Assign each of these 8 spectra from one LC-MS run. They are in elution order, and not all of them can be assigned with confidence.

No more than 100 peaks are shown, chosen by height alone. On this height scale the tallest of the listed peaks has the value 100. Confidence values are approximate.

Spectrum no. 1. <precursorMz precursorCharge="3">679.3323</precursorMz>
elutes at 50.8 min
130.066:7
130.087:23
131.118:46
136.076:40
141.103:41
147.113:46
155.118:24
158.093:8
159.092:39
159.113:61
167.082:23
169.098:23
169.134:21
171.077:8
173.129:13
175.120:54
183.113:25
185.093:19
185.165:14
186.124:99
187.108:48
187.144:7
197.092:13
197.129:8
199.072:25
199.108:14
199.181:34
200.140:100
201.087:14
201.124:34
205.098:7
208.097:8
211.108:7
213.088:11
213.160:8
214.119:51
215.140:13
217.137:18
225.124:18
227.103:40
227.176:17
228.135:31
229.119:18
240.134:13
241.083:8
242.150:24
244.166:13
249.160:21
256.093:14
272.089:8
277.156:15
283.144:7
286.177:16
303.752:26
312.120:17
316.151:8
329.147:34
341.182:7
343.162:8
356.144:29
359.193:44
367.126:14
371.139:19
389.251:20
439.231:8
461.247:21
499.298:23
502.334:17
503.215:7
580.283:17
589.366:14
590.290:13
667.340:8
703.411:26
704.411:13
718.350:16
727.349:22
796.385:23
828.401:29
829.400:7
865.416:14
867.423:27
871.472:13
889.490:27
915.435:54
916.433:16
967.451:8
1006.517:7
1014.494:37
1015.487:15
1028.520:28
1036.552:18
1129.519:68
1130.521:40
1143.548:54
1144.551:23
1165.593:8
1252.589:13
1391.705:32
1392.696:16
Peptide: IQEGSEPEEFWNSLGGKK at M+1
P(correct): 99%
PTMs: none
Backbone bonds with an ion: 10 of 17
Protein's organism: Equus caballus
Interpreted peaks: 147.113 -> y1 +K, 389.251 -> y4 +GGK, 502.334 -> y5 +L, 589.366 -> y6 +S, 703.411 -> y7 +N, 889.490 -> y8 +W, 1036.552 -> y9 +F, 1165.593 -> y10 +E, 1391.705 -> y12 +PE, 242.150 -> b2 +IQ, 130.087 -> y1-17, 871.472 -> y8-18, 225.124 -> b2-17, 159.092 -> imm W, 704.411 -> y7 isotope

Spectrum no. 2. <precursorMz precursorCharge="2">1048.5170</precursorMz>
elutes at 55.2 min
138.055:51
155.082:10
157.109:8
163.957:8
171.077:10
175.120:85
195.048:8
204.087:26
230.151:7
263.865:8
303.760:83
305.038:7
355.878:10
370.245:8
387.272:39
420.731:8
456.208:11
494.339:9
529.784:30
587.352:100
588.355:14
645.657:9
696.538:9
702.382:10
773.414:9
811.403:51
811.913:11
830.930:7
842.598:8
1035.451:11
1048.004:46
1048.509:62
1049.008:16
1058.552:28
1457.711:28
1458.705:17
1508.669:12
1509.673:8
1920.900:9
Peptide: GTVTDFPGFDERADAEVLR at M+1
P(correct): 90%
PTMs: none
Backbone bonds with an ion: 7 of 18
Protein's organism: Equus caballus
Interpreted peaks: 175.120 -> y1 +R, 387.272 -> y3 +VL, 587.352 -> y5 +AE, 702.382 -> y6 +D, 773.414 -> y7 +A, 1058.552 -> y9 +ER, 529.784 -> y9^2+, 811.403 -> y14^2+, 1508.669 -> b14, 1920.900 -> b18, 157.109 -> y1-18, 370.245 -> y3-17, 1457.711 -> y13-17, 456.208 -> b5-18, 230.151 -> a3, 1048.004 -> precursor^2+, 155.082 -> int(PG), 588.355 -> y5 isotope, 1048.509 -> precursor^2+ isotope, 1049.008 -> precursor^2+ 2nd isotope, 1458.705 -> y13-17 isotope, 1509.673 -> b14 isotope

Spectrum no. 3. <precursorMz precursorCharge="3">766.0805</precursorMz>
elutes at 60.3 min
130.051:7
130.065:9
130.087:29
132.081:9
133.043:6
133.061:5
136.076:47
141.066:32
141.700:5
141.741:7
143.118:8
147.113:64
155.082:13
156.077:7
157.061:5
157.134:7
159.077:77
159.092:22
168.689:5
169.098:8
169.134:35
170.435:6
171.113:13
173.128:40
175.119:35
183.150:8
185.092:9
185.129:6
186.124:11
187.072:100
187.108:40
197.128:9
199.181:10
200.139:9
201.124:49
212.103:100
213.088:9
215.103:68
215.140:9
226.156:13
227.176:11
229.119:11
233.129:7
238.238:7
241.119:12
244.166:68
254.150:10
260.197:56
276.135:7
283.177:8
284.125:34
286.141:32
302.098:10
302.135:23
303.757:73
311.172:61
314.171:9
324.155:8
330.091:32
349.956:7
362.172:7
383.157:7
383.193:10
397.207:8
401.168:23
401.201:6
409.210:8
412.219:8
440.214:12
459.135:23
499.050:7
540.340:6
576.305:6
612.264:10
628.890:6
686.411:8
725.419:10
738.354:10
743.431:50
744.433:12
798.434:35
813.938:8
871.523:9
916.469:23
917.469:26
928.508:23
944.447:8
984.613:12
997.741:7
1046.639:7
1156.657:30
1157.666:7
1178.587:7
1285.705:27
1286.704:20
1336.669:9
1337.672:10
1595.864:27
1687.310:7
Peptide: GEVDVSLPNVEGDLKGPTLDIK at M+1
P(correct): 99%
PTMs: none
Backbone bonds with an ion: 12 of 21
Protein's organism: Equus caballus
Interpreted peaks: 147.113 -> y1 +K, 260.197 -> y2 +I, 686.411 -> y6, 743.431 -> y7 +G, 871.523 -> y8 +K, 984.613 -> y9 +L, 1156.657 -> y11 +GD, 1285.705 -> y12 +E, 1595.864 -> y15 +PNV, 798.434 -> y15^2+, 187.072 -> b2 +GE, 286.141 -> b3 +V, 401.168 -> b4 +D, 130.087 -> y1-17, 725.419 -> y7-18, 383.157 -> b4-18, 159.077 -> a2, 283.177 -> int(KGP), 284.125 -> int(DVS-18), 302.098 -> int(EGD), 302.135 -> int(DVS), 311.172 -> int(PNV), 314.171 -> int(VDV), 401.201 -> int(VDVS), 412.219 -> int(SLPN), 440.214 -> int(PNVE), 612.264 -> int(PNVEGD), 744.433 -> y7 isotope, 1157.666 -> y11 isotope, 1286.704 -> y12 isotope

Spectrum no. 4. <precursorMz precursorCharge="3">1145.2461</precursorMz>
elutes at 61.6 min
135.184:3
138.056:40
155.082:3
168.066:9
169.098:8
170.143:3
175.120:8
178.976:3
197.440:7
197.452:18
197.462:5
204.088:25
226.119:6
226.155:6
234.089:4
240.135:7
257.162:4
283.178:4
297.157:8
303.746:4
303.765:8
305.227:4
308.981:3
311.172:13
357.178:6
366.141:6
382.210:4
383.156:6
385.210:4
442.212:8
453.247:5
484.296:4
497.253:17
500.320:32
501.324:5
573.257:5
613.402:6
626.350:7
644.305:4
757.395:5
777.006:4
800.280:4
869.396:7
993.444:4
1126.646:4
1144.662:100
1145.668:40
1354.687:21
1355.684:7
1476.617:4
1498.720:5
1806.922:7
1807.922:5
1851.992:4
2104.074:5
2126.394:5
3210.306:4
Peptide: IQDVGLMPVGGMMPGAAPAAAAAPEAAEEDIPKQK at M+2
P(correct): 60%
Interpreted peaks: 500.320 -> y4, 613.402 -> y5 +I, 1354.687 -> y12, 1806.922 -> y18, 357.178 -> b3 +IQD, 626.350 -> b6 +VGL, 757.395 -> b7 +M, 257.162 -> y2-18, 226.119 -> int(PGA), 240.135 -> int(AAP), 297.157 -> int(PGAA), 311.172 -> int(PVGG), 382.210 -> int(PAAAA), 385.210 -> int(DVGL), 442.212 -> int(PVGGM), 453.247 -> int(PAAAAA), 573.257 -> int(PVGGMM), 501.324 -> y4 isotope, 1355.684 -> y12 isotope, 1807.922 -> y18 isotope

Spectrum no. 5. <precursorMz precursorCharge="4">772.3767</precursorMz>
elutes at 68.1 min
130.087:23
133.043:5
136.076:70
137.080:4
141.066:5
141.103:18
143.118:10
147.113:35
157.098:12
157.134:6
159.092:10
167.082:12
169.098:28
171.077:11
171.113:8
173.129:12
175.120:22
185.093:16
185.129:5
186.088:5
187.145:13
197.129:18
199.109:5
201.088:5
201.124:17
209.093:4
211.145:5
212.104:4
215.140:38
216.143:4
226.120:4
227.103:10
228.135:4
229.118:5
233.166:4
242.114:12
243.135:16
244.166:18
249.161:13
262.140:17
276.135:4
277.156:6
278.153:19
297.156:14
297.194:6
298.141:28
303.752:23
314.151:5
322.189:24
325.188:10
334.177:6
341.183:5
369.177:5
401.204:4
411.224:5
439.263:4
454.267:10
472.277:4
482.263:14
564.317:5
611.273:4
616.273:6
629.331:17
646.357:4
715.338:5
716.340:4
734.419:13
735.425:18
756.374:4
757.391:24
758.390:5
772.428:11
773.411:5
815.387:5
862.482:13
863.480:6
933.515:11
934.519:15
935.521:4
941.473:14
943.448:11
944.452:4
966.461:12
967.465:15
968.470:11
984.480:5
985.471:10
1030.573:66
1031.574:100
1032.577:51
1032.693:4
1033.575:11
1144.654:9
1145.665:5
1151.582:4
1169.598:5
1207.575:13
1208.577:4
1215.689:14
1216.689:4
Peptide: APEALFQPSFLGM(ox)ESSGIHETTFNSIMK at M+1
P(correct): 65%
Next best: APEALFQP(ox)SFLGMESSGIHETTFNSIMK at M+1, probability 25%
Interpreted peaks (first sequence): 147.113 -> y1 +K, 278.153 -> y2 +M, 1207.575 -> y10, 169.098 -> b2 +AP, 298.141 -> b3 +E, 369.177 -> b4 +A, 482.263 -> b5 +L, 629.331 -> b6 +F, 757.391 -> b7 +Q, 941.473 -> b9 +PS, 130.087 -> y1-17, 141.103 -> a2, 341.183 -> a4, 454.267 -> a5, 758.390 -> b7 isotope, 1208.577 -> y10 isotope

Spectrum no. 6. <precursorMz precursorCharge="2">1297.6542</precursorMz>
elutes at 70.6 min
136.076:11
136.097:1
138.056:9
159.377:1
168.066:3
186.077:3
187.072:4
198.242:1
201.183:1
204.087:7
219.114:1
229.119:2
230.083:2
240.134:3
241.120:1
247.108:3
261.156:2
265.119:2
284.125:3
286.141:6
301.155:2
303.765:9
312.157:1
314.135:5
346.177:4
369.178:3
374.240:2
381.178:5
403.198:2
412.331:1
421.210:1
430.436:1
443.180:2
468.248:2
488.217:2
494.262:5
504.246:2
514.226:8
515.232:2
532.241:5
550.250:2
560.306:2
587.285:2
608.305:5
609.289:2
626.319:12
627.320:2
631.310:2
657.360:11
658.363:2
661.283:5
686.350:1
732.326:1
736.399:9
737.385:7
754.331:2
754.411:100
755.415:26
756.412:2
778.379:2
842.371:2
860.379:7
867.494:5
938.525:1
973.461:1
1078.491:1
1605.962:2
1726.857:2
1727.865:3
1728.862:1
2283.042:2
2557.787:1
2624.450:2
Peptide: EGVYTVFAPTDEAFQALPPGELNK at M+1
P(correct): 90%
PTMs: none
Backbone bonds with an ion: 11 of 23
Protein's organism: Equus caballus
Interpreted peaks: 261.156 -> y2 +NK, 374.240 -> y3 +L, 560.306 -> y5 +GE, 657.360 -> y6 +P, 754.411 -> y7 +P, 867.494 -> y8 +L, 938.525 -> y9 +A, 1726.857 -> y16, 187.072 -> b2 +EG, 286.141 -> b3 +V, 550.250 -> b5 +YT, 736.399 -> y7-18, 737.385 -> y7-17, 532.241 -> b5-18, 631.310 -> b6-18, 778.379 -> b7-18, 219.114 -> int(FA), 247.108 -> int(YT-18), 265.119 -> int(YT), 284.125 -> int(PGE), 314.135 -> int(PTD), 381.178 -> int(PPGE), 421.210 -> int(GVYT), 443.180 -> int(PTDE), 494.262 -> int(PPGEL), 608.305 -> int(PPGELN), 661.283 -> int(PTDEAF), 136.076 -> imm Y, 658.363 -> y6 isotope, 755.415 -> y7 isotope, 756.412 -> y7 2nd isotope, 1727.865 -> y16 isotope, 1728.862 -> y16 2nd isotope

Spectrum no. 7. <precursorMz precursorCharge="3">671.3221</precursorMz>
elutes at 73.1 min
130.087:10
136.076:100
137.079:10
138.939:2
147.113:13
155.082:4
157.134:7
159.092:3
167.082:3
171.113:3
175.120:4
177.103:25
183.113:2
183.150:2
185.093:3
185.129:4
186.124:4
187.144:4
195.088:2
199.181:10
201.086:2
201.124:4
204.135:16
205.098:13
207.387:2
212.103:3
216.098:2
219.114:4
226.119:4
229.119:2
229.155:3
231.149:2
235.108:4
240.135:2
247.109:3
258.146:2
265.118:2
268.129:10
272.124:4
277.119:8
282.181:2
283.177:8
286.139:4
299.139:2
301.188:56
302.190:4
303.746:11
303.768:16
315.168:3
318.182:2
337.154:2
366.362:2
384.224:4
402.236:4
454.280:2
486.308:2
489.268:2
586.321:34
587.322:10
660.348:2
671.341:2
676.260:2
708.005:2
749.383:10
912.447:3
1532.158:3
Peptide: GFLDGVYAFEYYPSTPGK at M+1
P(correct): 99%
PTMs: none
Backbone bonds with an ion: 10 of 17
Protein's organism: Equus caballus
Interpreted peaks: 147.113 -> y1 +K, 204.135 -> y2 +G, 301.188 -> y3 +P, 402.236 -> y4 +T, 489.268 -> y5 +S, 586.321 -> y6 +P, 749.383 -> y7 +Y, 912.447 -> y8 +Y, 205.098 -> b2 +GF, 318.182 -> b3 +L, 130.087 -> y1-17, 186.124 -> y2-18, 283.177 -> y3-18, 384.224 -> y4-18, 177.103 -> a2, 155.082 -> int(PG), 167.082 -> int(PS-18), 185.093 -> int(PS), 201.124 -> int(LD-28), 219.114 -> int(AF), 229.119 -> int(LD), 235.108 -> int(YA), 272.124 -> int(DGV), 277.119 -> int(FE), 286.139 -> int(LDG), 136.076 -> imm Y, 137.079 -> imm Y isotope, 302.190 -> y3 isotope, 587.322 -> y6 isotope

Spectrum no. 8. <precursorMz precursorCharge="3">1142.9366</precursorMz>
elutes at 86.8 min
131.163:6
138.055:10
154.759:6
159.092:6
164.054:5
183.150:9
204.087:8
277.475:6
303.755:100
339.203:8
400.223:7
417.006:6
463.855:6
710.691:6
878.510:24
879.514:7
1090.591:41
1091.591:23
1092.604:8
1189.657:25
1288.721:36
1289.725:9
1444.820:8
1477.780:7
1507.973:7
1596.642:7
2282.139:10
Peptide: ALQDPNVAAFMVEPIQGEAGVVVPDLGYLTGVR at M+1
P(correct): 55%
Interpreted peaks: 878.510 -> y8, 1090.591 -> y10 +PD, 1189.657 -> y11 +V, 1288.721 -> y12 +V, 1444.820 -> y14 +GV, 339.203 -> int(PIQ), 879.514 -> y8 isotope, 1091.591 -> y10 isotope, 1092.604 -> y10 2nd isotope, 1289.725 -> y12 isotope

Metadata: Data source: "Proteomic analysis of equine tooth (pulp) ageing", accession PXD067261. Origin (species): Equus caballus. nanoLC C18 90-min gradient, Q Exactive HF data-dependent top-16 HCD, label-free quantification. The sample: material: dental pulp of cheek tooth; extract: guanidine hydrochloride extract. For digestion, trypsin was used. Instrument of acquisition: Q Exactive HF.